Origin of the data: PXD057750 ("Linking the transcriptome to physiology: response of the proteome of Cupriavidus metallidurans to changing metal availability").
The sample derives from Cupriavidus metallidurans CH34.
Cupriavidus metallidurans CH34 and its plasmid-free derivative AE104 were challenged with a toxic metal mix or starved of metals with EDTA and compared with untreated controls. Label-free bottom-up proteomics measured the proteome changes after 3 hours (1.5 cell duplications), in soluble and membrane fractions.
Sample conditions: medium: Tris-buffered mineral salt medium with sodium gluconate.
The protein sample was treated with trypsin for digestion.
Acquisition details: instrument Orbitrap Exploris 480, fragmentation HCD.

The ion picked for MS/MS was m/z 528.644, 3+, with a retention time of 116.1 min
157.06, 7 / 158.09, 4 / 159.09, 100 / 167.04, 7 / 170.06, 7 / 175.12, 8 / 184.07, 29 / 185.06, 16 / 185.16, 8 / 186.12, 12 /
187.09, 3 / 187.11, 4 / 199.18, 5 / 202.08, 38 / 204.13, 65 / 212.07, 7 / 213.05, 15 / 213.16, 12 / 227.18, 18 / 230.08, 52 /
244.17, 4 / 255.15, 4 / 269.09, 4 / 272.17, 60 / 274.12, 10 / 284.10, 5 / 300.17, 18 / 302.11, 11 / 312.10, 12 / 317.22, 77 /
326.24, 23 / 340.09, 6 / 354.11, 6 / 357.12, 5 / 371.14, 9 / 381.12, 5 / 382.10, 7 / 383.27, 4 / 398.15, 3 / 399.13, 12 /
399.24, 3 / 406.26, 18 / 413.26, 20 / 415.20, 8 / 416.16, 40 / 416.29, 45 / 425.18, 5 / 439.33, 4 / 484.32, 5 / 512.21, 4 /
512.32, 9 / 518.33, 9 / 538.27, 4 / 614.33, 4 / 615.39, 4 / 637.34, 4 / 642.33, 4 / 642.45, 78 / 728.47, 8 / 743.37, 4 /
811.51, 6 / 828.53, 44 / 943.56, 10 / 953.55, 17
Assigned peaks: 175.12 = y1; 272.17 = y2; 614.33 = y5; 743.37 = y6; 518.33 = b4; 615.39 = b5; 728.47 = b6; 158.09 = y1-NH3; 255.15 = y2-NH3
Peptide call: KLYIPILEQVDPR (confidence 0.90)
Molecular formula: C74H122N18O20
Calculated mass: 1582.9083 Da
Bonds covered: 7 of 12
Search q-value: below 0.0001
Precursor neutral mass: 1582.910 Da
Order taken from the database: K1-I4, Q9-D11
Apparently also in the isolation window: NDWLLVLGK (2+), giving 204.13 = y2; 230.08 = b2; 317.22 = y3; 416.16 = b3; 416.29 = y4; 642.33 = b5; 642.45 = y6; 828.53 = y7; 943.56 = y8